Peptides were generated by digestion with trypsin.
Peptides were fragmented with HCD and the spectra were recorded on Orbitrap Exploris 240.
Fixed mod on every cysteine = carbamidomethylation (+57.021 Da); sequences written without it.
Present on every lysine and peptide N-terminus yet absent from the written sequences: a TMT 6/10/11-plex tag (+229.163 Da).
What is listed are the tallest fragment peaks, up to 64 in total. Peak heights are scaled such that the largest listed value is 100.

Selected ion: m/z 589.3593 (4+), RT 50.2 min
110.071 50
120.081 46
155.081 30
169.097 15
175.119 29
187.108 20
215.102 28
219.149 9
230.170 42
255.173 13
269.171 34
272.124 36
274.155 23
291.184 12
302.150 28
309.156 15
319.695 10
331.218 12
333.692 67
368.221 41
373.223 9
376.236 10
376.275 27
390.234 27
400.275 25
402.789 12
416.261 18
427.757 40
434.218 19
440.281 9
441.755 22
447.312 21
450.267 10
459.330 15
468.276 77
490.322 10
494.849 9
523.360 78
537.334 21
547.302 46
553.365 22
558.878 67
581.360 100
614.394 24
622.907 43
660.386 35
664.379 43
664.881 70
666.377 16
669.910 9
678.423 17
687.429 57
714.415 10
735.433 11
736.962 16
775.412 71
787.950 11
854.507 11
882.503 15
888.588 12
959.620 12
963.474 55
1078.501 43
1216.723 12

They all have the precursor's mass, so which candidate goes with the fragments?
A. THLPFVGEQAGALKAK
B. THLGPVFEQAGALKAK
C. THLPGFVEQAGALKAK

Answer: C
How many b and y ions does each candidate match? 15 for A, 17 for B and 19 for C.

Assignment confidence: 0.99
Annotation: imm. H at 110.07, imm. F at 120.08, int(PG) at 155.08, whole tag at 230.17, b3++ at 291.18, int(PGF) at 302.15, b1+ at 331.22, b5++ at 368.22, y1+ at 376.28, y3++ at 402.79, a2+ at 440.28, b6++ at 441.76, y2+ at 447.31, b2-H2O+ at 450.27, y4++ at 459.33, b2+ at 468.28, y5++ at 494.85, y6++ at 523.36, a3+ at 553.37, y7++ at 558.88, b3+ at 581.36, y8-NH3++ at 614.39, y8++ at 622.91, b15+++ at 660.39, y9++ at 687.43, b5+ at 735.43, y10++ at 736.96, a6+ at 854.51, b6+ at 882.50